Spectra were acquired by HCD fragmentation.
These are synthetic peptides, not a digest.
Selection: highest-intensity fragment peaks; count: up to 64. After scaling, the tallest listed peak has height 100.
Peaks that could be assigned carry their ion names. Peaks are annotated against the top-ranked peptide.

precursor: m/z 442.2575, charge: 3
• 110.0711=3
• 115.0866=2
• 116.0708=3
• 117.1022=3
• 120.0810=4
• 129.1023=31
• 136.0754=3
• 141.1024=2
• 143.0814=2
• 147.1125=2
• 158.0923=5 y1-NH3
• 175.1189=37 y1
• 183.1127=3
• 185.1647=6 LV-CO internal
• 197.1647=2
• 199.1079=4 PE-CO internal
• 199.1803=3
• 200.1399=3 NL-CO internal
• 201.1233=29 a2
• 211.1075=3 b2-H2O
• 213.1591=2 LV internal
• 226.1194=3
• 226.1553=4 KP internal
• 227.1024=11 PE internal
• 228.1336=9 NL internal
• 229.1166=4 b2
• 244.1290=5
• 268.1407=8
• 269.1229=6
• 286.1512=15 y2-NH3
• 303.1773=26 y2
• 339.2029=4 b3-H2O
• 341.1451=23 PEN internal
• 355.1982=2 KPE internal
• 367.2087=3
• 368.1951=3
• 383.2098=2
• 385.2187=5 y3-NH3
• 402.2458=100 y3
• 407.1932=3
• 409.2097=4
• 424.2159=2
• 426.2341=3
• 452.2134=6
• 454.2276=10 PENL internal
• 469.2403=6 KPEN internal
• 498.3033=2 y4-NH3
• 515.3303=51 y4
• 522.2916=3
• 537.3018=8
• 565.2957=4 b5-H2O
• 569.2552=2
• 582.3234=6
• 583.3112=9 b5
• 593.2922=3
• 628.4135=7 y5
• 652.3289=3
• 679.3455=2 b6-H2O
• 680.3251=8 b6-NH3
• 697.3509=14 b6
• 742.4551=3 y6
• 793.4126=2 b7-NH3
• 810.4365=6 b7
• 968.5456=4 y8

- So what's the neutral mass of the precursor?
  1323.751 Da = 3 × (m/z − 1.00728).

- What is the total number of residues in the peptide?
  Length: 11 residues.

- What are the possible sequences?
  1. DLKPENLLVQR (confidence 99%)

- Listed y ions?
  y1, y2, y3, y4, y5, y6 and y8.

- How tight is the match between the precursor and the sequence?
  Calc. m/z 442.2576, error -0.3 ppm.

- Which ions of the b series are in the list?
  b2, b5, b6 and b7.

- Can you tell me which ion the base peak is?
  At m/z 402.2458: y3, corresponding to the last 3 residues (VQR), charge 1+.